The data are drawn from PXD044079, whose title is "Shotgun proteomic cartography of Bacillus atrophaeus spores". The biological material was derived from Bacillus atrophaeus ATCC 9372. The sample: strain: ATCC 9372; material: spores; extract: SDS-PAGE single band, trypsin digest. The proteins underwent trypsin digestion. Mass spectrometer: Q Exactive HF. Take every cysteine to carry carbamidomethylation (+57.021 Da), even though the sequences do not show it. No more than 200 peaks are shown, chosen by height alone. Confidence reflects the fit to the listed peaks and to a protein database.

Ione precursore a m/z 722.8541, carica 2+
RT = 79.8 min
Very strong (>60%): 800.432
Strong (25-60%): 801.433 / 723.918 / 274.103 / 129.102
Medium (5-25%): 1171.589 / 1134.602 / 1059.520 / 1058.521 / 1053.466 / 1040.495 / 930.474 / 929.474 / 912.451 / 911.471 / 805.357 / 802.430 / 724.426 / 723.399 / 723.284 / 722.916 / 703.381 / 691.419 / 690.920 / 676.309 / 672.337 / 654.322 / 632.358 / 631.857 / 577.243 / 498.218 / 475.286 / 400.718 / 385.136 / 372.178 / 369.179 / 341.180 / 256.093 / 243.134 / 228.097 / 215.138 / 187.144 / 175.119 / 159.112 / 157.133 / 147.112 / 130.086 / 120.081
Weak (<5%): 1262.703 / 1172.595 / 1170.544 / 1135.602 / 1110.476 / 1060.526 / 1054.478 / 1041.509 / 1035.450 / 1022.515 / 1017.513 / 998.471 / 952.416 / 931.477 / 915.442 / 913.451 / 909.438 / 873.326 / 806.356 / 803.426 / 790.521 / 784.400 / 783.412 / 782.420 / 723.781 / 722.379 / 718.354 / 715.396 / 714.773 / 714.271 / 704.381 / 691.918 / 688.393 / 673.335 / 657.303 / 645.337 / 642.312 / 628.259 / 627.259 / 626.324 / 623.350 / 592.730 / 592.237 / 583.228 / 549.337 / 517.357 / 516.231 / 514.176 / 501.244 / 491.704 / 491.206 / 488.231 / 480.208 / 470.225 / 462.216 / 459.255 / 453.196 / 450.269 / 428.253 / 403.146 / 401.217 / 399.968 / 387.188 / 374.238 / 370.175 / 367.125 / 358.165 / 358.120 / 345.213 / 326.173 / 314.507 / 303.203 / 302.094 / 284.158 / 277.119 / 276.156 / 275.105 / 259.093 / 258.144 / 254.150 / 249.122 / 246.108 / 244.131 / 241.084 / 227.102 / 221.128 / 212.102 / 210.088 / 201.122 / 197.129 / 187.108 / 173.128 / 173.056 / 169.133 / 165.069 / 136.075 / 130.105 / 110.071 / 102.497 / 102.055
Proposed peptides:
  DGTLEEPPMTNLK 99%
Mods: none
Precursor error: +1.5 ppm
Matched intensity: 55%
Protein: Spore peptidoglycan hydrolase (BATR1942_18690, A0ABN3ZFU9)
Species: Bacillus atrophaeus
Measured neutral mass: 1443.694 Da
Labelled peaks: 147.112: y_1 | 374.238: y_3 | 475.286: y_4 | 703.381: y_6 | 800.432: y_7 | 400.718: y_7++ | 929.474: y_8 | 1058.521: y_9 | 1171.589: y_10 | 173.056: b_2 | 274.103: b_3 | 387.188: b_4 | 516.231: b_5 | 129.102: y_1-H2O | 130.086: y_1-NH3 | 782.420: y_7-H2O | 783.412: y_7-NH3 | 911.471: y_8-H2O | 912.451: y_8-NH3 | 1040.495: y_9-H2O | 256.093: b_3-H2O | 369.179: b_4-H2O | 498.218: b_5-H2O | 627.259: b_6-H2O | 952.416: b_9-H2O | 1053.466: b_10-H2O | 246.108: a_3 | 488.231: a_5 | 187.144: int(TL-CO) | 197.129: int(TL-H2O) | 215.138: int(TL) | 227.102: int(EP) | 241.084: int(EE-H2O) | 243.134: int(LE) | 259.093: int(EE) | 372.178: int(LEE) | 453.196: int(EEPP) | 654.322: int(PPMTNL) | 102.055: E immonium | 130.105: y_1-H2O iso1 | 275.105: b_3 iso1 | 401.217: y_7++ iso1 | 704.381: y_6 iso1 | 801.433: y_7 iso1 | 802.430: y_7 iso2 | 913.451: y_8-NH3 iso1 | 930.474: y_8 iso1 | 931.477: y_8 iso2 | 1054.478: b_10-H2O iso1 | 1059.520: y_9 iso1 | 1060.526: y_9 iso2 | 1172.595: y_10 iso1